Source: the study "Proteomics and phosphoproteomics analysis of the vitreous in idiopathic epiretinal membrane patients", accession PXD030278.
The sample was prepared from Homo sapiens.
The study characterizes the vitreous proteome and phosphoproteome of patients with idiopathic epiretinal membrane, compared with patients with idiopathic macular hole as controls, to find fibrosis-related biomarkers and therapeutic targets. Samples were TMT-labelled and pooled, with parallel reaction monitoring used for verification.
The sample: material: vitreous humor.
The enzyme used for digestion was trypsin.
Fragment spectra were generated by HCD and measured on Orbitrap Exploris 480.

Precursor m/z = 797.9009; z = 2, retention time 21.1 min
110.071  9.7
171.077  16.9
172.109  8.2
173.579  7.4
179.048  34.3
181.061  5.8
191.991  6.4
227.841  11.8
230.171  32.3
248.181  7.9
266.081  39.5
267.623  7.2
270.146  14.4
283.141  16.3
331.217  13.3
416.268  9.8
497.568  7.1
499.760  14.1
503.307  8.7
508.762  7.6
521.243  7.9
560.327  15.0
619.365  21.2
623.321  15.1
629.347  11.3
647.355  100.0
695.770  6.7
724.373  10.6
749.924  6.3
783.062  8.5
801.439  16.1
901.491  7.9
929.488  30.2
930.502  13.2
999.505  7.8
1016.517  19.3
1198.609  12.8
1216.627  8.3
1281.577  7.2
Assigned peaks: 179.048 -> y1 +C[Carbamidomethyl], 266.081 -> y2 +S, 416.268 -> b2 +[TMT6plex]-SV, 503.307 -> b3 +S, 560.327 -> b4 +G, 647.355 -> b5 +S, 801.439 -> b7 +PG, 929.488 -> b8 +Q, 1016.517 -> b9 +S, 1216.627 -> b11 +VT, 629.347 -> b5-H2O, 999.505 -> b9-NH3, 1198.609 -> b11-H2O, 619.365 -> a5, 901.491 -> a8, 283.141 -> internal-PGQ, 230.171 -> tag ion
Top hit: [TMT6plex]-SVSGSPGQSVTISC[Carbamidomethyl] (prob. 99%)
PTMs: a TMT 6/10/11-plex tag on the N-terminus and carbamidomethylation on C14
Calculated monoisotopic mass: 1593.7871 Da
Mass error: +0.1 ppm
Cleavages seen: 10 of 13
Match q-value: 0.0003
Precursor neutral mass: 1593.787 Da
Order taken from the database: S1-V2, P6-G7, V10-T11